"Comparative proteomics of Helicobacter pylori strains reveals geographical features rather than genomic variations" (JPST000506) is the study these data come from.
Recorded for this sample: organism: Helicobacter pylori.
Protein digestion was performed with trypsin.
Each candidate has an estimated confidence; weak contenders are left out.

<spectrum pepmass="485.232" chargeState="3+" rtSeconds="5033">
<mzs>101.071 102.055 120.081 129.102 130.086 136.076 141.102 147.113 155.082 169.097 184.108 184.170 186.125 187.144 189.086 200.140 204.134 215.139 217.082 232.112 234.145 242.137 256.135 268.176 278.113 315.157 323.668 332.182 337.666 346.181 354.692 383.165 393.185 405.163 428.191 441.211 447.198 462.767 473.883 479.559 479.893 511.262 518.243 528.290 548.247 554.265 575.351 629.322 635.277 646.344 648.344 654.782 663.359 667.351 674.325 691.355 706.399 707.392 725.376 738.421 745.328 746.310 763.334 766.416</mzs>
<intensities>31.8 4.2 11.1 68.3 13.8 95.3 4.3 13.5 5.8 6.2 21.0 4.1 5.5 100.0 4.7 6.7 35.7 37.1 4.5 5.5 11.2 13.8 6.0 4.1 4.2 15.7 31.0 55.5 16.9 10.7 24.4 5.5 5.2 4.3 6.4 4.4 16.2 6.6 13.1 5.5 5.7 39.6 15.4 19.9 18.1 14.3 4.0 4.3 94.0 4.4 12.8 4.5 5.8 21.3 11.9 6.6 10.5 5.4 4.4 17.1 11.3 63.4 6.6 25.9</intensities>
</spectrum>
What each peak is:
447.198  y3
548.247  y4
635.277  y5
763.334  y6
528.290  b4
691.355  b5
346.181  b5 2+
745.328  y6-H2O
746.310  y6-NH3
654.782  y10-NH3 2+
268.176  b2-NH3
511.262  b4-NH3
256.135  b4-NH3 2+
674.325  b5-NH3
337.666  b5-NH3 2+
663.359  a5
479.559  p-NH3 3+
383.165  int STH[Carbamidomethyl]
101.071  immonium Q
102.055  immonium E
120.081  immonium F
136.076  immonium Y
479.893  p-NH3 3+ isotope
Plausible peptides:
#1 KRENYQSTH[Carbamidomethyl]SF (prob. 0.70)
#2 something else (prob. 0.30)
Measured neutral mass: 1452.674 Da